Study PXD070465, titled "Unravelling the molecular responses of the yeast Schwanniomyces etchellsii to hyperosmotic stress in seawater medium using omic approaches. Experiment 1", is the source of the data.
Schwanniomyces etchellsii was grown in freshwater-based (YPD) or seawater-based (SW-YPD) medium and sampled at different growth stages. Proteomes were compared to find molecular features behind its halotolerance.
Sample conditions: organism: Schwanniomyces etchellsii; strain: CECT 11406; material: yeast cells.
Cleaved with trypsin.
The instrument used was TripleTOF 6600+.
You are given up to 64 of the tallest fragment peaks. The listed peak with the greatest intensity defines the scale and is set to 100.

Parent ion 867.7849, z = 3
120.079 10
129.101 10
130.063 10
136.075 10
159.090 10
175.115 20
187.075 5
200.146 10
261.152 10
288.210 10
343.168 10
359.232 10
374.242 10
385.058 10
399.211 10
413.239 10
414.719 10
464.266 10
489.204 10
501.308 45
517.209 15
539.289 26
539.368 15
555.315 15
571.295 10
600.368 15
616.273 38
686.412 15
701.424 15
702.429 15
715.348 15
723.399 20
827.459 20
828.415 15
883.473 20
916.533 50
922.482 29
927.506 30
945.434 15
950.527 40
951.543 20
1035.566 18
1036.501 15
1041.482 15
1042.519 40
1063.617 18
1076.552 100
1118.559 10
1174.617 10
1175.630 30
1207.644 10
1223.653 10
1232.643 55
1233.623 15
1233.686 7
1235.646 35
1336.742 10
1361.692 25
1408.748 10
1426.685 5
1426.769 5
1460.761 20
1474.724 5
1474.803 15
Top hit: LC[Carbamidomethyl]DGAVVLVDVVEGVC[Carbamidomethyl]SQTVNVLR
Est. probability: 99%
Other contenders: n/a
Formula: C110H189N31O37S2 | Theoretical neutral mass: 2600.3302 Da | Precursor mass error: +1.0 ppm | Explained intensity: 46% | Bonds covered: 14 of 23 | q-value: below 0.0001
Identified fragments: {"y9": 1076.552, "y11": 1232.643, "y8": 916.533, "y4": 501.308, "b10": 1042.519, "b6": 616.273, "y23-H2O²⁺": 1235.646, "b9": 927.506, "y10": 1175.630, "y12": 1361.692, "y13": 1460.761, "b5": 517.209, "y6": 701.424, "b7": 715.348, "b8": 828.415, "internal VDVV": 413.239}
Likely also present: RVTYASMLLAEPAIQEPVFLVEIQC[Carbamidomethyl]PENAIGGIYSVLNK (5+, m/z 867.46): y3 374.242, b8 922.482, y9 950.527, b9 1035.566, y10 1063.617, y14 1474.803